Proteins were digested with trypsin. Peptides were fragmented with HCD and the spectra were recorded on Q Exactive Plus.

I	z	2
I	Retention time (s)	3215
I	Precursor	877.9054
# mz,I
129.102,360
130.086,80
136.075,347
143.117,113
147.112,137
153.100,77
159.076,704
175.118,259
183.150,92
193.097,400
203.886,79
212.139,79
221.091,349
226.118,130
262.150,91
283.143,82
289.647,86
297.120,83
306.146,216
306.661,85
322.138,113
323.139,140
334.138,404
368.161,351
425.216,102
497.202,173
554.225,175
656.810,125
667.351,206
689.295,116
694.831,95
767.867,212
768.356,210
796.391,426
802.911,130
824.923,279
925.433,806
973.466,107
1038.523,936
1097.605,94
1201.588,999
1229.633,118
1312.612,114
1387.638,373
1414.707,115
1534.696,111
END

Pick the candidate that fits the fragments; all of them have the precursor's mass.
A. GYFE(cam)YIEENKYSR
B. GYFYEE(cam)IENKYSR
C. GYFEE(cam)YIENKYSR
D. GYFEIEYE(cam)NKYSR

A = GYFE(cam)YIEENKYSR.

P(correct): 0.90
Ions assigned:
175.118,y1
262.150,y2
425.216,y3
667.351,y5
796.391,y6
925.433,y7
1038.523,y8
1201.588,y9
1387.638,y10
1534.696,y11
767.867,y11++
221.091,b2
368.161,b3
554.225,b4
193.097,a2
306.146,internal-FE(cam)-CO
334.138,internal-FE(cam)
497.202,internal-YFE(cam)
136.075,immonium Y